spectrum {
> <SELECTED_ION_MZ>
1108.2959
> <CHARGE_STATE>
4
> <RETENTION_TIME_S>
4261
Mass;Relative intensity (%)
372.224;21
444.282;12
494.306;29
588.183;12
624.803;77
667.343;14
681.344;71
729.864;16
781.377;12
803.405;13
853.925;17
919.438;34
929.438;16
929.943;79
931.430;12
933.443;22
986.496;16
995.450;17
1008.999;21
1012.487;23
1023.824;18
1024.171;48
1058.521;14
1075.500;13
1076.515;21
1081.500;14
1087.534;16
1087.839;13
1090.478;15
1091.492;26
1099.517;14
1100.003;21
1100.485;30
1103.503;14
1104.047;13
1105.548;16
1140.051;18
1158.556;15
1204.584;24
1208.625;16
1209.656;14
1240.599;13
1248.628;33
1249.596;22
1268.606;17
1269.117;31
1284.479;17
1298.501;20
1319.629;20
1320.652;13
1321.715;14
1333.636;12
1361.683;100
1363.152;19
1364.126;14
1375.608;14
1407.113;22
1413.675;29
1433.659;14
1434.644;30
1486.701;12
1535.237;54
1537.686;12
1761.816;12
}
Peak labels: y4 (494.306); y11 (1321.715); y18++ (1008.999); y19++ +V (1058.521); y20++ +Y (1140.051); y21++ +E (1204.584); y23++ +GA (1268.606); y27++ (1486.701); y28++ +P (1535.237); y28+++ (1023.824); b11++ (624.803); b12 +I (1361.683); b12++ (681.344); b13++ +P (729.864); b14++ +F (803.405); b15++ +T (853.925); b20++ (1076.515); parent-NH3++++ (1104.047); y23++ M+1 (1269.117)
Peptide matches:
1. VPTSHTRNPEEIPFTSTGAEYVCESTGAFLTEEKVQPHLK (confidence 0.90)
Mods: none
Theoretical neutral mass: 4429.1536 Da
Mass error: +0.2 ppm
Intensity explained: 39%
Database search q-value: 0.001
Precursor neutral mass: 4429.154 Da

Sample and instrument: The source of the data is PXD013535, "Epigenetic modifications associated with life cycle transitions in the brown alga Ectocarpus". Source organism: Ectocarpus siliculosus. Proteins were cut into peptides with trypsin. Fragmentation was carried out by HCD, with Q Exactive HF-X as the instrument.